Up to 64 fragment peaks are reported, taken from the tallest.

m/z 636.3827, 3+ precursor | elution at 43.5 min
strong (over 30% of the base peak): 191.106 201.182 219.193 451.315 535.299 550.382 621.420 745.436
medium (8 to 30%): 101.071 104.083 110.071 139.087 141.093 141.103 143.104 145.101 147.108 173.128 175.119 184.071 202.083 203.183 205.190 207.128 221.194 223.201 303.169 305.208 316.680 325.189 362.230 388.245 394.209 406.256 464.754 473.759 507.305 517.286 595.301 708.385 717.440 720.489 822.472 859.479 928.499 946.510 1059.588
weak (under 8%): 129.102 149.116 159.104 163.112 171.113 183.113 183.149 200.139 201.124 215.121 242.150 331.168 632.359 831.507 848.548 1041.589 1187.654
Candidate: [+304.2054]-TEPLNSLQVAVK[+304.2054] (confidence 99%)
Mods: an iTRAQ 8-plex tag on the N-terminus and an iTRAQ 8-plex tag on K12
Precursor mass error: -4.5 ppm
Share of listed intensity explained: 49%
Cleavages seen: 11 of 11
Observed mass: 1906.126 Da
Residues whose order the peaks leave open: none
Peak identities: 101.071 = immonium Q | 171.113 = internal VA | 173.128 = internal SL-CO | 183.113 = internal SL-H2O | 184.071 = internal NS-H2O | 201.124 = internal SL | 202.083 = internal NS | 242.150 = internal LQ | 406.256 = b1 | 451.315 = y1 | 507.305 = a2 | 517.286 = b2-H2O | 535.299 = b2 | 550.382 = y2 | 621.420 = y3 | 632.359 = b3 | 717.440 = a4 | 720.489 = y4 | 745.436 = b4 | 848.548 = y5 | 859.479 = b5 | 928.499 = b6-H2O | 946.510 = b6 | 1041.589 = b7-H2O | 1059.588 = b7 | 1187.654 = b8

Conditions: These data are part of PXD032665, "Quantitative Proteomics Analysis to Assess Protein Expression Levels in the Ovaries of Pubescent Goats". organism=Capra hircus. Recorded for this sample: strain: Anhui white goat; material: ovary; itraq mix: prepubertal and pubertal ovaries. The enzyme used for digestion was trypsin. Measurements were performed with Q Exactive HF as the instrument.